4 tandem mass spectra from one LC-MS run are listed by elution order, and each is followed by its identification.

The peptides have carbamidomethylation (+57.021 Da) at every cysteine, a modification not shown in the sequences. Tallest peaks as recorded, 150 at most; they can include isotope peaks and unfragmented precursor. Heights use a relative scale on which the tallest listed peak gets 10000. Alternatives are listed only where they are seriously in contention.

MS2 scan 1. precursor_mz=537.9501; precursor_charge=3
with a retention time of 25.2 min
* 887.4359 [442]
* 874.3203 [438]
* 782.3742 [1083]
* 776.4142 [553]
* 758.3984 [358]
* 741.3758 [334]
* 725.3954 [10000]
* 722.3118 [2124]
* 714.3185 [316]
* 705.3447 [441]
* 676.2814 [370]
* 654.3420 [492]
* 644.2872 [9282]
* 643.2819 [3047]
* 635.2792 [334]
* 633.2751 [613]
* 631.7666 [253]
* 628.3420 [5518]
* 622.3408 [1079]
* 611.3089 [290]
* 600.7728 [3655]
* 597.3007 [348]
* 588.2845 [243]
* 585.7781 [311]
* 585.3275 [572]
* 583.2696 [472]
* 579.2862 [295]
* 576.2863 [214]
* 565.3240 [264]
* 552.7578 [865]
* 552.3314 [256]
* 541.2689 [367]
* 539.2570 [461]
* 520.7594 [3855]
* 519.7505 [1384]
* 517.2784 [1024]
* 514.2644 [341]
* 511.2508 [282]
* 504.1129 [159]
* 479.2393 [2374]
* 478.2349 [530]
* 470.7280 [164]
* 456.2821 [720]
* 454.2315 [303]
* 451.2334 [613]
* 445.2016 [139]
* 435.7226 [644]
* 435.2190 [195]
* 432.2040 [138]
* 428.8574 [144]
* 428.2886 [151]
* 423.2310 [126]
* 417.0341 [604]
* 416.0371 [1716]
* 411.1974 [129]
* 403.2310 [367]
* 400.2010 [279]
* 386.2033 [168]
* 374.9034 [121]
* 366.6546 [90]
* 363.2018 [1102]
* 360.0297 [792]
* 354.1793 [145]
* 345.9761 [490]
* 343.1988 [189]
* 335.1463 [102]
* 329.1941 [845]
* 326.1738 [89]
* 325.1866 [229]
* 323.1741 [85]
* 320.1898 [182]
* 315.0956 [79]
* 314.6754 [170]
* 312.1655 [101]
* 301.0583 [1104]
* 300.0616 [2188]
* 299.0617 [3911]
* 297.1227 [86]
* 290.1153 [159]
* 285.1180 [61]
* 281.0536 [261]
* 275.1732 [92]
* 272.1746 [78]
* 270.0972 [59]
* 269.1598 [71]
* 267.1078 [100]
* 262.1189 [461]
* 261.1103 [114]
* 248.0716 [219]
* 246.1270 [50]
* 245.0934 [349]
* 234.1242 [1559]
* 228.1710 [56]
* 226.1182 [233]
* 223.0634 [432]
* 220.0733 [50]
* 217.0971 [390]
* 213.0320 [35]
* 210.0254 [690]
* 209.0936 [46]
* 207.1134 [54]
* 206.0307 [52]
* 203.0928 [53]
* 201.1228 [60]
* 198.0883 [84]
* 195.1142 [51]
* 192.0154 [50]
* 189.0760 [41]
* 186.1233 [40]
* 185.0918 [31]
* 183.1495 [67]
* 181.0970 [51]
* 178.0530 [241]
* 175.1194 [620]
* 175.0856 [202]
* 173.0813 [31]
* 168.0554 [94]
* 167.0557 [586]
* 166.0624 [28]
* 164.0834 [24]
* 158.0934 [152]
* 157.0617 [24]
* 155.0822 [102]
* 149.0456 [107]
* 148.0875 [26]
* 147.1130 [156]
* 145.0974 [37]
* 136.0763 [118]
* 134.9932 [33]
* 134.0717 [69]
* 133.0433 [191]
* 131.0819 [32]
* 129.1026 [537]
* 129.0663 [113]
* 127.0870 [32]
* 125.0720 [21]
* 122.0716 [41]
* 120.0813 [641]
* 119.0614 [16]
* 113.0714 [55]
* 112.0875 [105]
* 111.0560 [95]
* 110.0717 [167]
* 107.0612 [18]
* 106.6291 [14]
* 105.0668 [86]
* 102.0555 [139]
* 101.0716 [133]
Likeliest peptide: KVDLESSQPPQQGAK
Confidence in the match: 99%
Peak annotations: 101.0716 [immonium Q]; 102.0555 [immonium E]; 129.1026 [y1-H2O]; 147.1130 [y1]; 201.1228 [y2-NH3]; 228.1710 [b2]; 275.1732 [y3]; 314.6754 [y6^2]; 323.1741 [internal QPP]; 325.1866 [b3-H2O]; 326.1738 [b3-NH3]; 343.1988 [b3]; 354.1793 [internal PQQ]; 363.2018 [y7^2]; 386.2033 [y4-NH3]; 403.2310 [y4]; 411.1974 [internal PQQG]; 428.2886 [a4]; 435.2190 [b8-H2O^2]; 451.2334 [internal QPPQ]; 456.2821 [b4]; 514.2644 [y10^2]; 579.2862 [internal PPQQGA]; 585.3275 [b5]; 628.3420 [y6]; 654.3420 [b6-H2O]; 725.3954 [y7]; 741.3758 [b7-H2O]

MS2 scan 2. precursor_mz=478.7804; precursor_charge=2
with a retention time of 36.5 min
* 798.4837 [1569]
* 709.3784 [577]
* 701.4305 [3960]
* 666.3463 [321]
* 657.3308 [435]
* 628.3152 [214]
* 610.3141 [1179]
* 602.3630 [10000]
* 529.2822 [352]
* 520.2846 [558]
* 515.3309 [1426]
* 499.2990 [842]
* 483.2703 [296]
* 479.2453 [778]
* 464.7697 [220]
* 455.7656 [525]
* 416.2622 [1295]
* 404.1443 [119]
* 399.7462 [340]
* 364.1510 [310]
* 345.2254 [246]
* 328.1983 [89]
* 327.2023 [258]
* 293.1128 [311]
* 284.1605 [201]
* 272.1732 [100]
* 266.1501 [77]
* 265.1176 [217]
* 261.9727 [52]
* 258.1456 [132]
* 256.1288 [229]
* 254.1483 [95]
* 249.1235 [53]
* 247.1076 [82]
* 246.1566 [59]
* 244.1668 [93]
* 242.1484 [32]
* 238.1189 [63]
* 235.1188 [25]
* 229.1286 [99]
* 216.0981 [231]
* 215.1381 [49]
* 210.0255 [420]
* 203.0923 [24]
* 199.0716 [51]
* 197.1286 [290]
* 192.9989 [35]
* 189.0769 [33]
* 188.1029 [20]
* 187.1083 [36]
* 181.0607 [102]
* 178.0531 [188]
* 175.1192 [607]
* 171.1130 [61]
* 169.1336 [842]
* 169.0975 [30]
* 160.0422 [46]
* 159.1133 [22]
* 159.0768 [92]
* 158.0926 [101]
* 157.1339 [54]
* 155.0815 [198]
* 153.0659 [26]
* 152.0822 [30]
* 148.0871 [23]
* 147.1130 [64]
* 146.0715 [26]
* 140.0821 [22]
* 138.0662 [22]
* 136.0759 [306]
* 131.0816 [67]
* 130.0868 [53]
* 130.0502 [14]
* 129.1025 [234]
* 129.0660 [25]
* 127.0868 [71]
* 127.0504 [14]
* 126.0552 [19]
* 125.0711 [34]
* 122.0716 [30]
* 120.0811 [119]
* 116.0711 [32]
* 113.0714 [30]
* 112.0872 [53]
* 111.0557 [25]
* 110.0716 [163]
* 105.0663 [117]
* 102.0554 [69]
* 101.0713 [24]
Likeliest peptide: TGPVSVAVAR
Confidence in the match: 99%
Peak annotations: 112.0872 [immonium R-NH3]; 127.0868 [internal GP-CO]; 131.0816 [a2]; 155.0815 [internal GP]; 158.0926 [y1-NH3]; 159.0768 [b2]; 159.1133 [internal VS-CO]; 169.0975 [internal VS-H2O]; 169.1336 [internal PV-CO]; 171.1130 [internal VA]; 175.1192 [y1]; 187.1083 [internal VS]; 197.1286 [internal PV]; 229.1286 [y2-NH3]; 238.1189 [b3-H2O]; 242.1484 [internal AVA]; 246.1566 [y2]; 254.1483 [internal GPV]; 256.1288 [b3]; 258.1456 [internal SVA]; 266.1501 [internal PVS-H2O]; 284.1605 [internal PVS]; 328.1983 [y3-NH3]; 345.2254 [y3]; 399.7462 [y8^2]; 416.2622 [y4]; 515.3309 [y5]; 602.3630 [y6]; 701.4305 [y7]; 798.4837 [y8]

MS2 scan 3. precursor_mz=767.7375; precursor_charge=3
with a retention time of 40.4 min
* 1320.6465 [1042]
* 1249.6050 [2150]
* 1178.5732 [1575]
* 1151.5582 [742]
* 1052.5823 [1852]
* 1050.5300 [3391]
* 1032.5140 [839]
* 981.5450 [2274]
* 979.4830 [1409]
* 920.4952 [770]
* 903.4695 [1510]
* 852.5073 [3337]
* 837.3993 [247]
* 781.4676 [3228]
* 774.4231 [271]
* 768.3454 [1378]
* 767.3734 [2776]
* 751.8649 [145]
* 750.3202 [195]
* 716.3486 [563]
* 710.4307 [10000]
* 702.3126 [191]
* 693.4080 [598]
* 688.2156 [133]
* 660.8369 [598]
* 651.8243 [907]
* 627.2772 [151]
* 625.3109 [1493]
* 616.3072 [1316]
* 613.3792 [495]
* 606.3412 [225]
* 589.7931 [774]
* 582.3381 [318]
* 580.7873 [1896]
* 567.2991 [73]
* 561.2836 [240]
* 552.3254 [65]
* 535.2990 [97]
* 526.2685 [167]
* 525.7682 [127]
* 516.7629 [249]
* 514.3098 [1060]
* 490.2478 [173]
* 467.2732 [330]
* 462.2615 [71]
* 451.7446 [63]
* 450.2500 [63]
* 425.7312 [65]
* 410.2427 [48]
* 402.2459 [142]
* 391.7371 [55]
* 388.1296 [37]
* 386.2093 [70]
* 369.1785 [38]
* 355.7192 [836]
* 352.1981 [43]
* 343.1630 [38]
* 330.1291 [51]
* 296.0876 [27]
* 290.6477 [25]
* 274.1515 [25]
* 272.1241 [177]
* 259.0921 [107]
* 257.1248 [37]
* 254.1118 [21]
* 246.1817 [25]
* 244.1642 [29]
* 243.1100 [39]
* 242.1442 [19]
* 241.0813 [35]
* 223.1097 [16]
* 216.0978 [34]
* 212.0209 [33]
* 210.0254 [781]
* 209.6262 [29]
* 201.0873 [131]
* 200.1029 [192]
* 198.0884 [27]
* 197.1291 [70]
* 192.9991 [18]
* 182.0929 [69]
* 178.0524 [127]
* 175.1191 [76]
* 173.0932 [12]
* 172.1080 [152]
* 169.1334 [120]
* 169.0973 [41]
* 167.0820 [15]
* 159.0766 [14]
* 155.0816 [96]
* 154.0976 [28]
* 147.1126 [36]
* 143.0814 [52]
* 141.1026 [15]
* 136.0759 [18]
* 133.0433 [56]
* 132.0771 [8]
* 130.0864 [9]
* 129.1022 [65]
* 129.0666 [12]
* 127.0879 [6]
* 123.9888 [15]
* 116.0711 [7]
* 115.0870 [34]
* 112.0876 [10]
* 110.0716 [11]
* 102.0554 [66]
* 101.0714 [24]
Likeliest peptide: QAPVRAPAEEEAAEAAPVGGRPK
Confidence in the match: 90%
Peak annotations: 101.0714 [a1]; 102.0554 [immonium E]; 112.0876 [immonium R-NH3]; 115.0870 [internal AA-CO]; 129.1022 [y1-H2O]; 130.0864 [y1-NH3]; 141.1026 [internal AP-CO]; 143.0814 [internal AA]; 147.1126 [y1]; 169.0973 [internal AP]; 169.1334 [internal PV-CO]; 172.1080 [a2]; 173.0932 [internal AE-CO]; 182.0929 [b2-H2O]; 197.1291 [internal PV]; 200.1029 [b2]; 201.0873 [internal AE]; 241.0813 [internal EE-H2O]; 244.1642 [y2]; 254.1118 [internal EAA-H2O]; 259.0921 [internal EE]; 272.1241 [internal EAA]; 330.1291 [internal AEE]; 343.1630 [internal AAEA]; 352.1981 [b7-NH3^2]; 355.7192 [y7^2]; 369.1785 [internal APAE]; 451.7446 [b9-H2O^2]; 467.2732 [internal PVGGR]; 514.3098 [y5]; 516.7629 [b10-NH3^2]; 535.2990 [b5-NH3]; 552.3254 [b5]; 580.7873 [b11-H2O^2]; 589.7931 [b11^2]; 606.3412 [b6-NH3]; 613.3792 [y6]; 616.3072 [b12-H2O^2]; 625.3109 [b12^2]; 651.8243 [b13-H2O^2]; 660.8369 [b13^2]; 693.4080 [y7-NH3]; 710.4307 [y7]; 716.3486 [b14-H2O^2]; 751.8649 [b15-H2O^2]; 774.4231 [b8-NH3]; 781.4676 [y8]; 852.5073 [y9]; 903.4695 [b9-NH3]; 920.4952 [b9]; 981.5450 [y10]; 1032.5140 [b10-NH3]; 1052.5823 [y11]; 1178.5732 [b11]; 1249.6050 [b12]; 1320.6465 [b13]

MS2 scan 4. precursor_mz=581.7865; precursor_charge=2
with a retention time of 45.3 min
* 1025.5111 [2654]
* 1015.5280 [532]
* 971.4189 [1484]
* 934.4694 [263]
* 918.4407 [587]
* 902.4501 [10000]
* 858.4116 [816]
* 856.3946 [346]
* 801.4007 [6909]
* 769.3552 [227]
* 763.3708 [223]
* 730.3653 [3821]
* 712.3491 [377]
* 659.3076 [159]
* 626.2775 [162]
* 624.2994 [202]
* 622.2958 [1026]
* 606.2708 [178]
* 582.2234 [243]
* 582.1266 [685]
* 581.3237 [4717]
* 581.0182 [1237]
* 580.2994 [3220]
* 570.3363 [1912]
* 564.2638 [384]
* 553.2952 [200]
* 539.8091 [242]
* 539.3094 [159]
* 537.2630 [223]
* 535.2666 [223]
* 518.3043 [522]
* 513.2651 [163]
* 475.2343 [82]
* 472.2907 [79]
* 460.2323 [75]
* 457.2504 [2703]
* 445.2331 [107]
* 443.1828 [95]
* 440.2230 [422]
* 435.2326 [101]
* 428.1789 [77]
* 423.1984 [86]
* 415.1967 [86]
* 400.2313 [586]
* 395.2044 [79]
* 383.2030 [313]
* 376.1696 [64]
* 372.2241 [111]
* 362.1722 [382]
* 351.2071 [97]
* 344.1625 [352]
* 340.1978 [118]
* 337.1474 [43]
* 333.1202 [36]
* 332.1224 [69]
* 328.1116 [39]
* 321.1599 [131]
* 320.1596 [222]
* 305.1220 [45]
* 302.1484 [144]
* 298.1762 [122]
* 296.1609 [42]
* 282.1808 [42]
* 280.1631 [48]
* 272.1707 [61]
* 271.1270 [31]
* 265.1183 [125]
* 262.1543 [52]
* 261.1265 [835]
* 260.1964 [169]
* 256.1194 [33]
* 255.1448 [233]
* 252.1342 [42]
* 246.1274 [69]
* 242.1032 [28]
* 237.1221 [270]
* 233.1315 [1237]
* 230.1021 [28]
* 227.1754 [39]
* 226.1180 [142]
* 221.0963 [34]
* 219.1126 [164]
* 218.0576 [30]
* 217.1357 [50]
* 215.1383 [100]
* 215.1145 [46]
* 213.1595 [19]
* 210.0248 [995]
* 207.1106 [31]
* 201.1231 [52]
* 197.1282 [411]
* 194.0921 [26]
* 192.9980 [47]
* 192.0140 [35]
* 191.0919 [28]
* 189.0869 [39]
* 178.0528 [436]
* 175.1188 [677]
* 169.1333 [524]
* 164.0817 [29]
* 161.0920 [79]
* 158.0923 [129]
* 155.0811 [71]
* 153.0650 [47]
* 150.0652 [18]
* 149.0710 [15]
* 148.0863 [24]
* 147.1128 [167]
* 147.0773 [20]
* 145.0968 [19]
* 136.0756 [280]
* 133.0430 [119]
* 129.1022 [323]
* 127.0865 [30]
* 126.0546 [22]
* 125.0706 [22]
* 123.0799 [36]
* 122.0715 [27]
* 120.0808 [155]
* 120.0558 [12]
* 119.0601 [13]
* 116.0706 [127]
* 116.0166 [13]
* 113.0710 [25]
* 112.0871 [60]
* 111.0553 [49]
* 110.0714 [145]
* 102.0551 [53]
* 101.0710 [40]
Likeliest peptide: M[Oxidation]LTACLGPAGR
Confidence in the match: 99%
Peak annotations: 112.0871 [immonium R-NH3]; 127.0865 [internal GP-CO]; 133.0430 [immonium C(cam)]; 155.0811 [internal GP]; 158.0923 [y1-NH3]; 175.1188 [y1]; 197.1282 [b2-CH4SO]; 215.1145 [y2-NH3]; 215.1383 [internal LT]; 226.1180 [internal GPA]; 233.1315 [a2]; 261.1265 [b2]; 298.1762 [b3-CH4SO]; 333.1202 [internal TAC]; 344.1625 [b3-H2O]; 362.1722 [b3]; 383.2030 [y4-NH3]; 400.2313 [y4]; 415.1967 [b4-H2O]; 440.2230 [y5-NH3]; 457.2504 [y5]; 570.3363 [y6]; 730.3653 [y7]; 801.4007 [y8]; 902.4501 [y9]; 1015.5280 [y10]

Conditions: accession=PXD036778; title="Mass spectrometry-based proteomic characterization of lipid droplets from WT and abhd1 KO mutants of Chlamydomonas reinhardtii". Sample origin: Chlamydomonas reinhardtii. Lipid droplets were isolated from nitrogen-starved Chlamydomonas reinhardtii wild type and two abhd1 insertional knockout mutants. Label-free proteomics compares the LD protein composition between the mutants and wild type, with three replicates each. Lipid droplets isolated by sucrose gradient flotation from French-press lysed N-starved cells, detergent and salt washed, trypsin digested, nanoLC-MS/MS on Q Exactive HF, label-free. Recorded for this sample: material: isolated lipid droplets; treatment: nitrogen starvation; genotype: abhd1-1 knockout. Protein digestion was performed with trypsin. Measured on Q Exactive HF.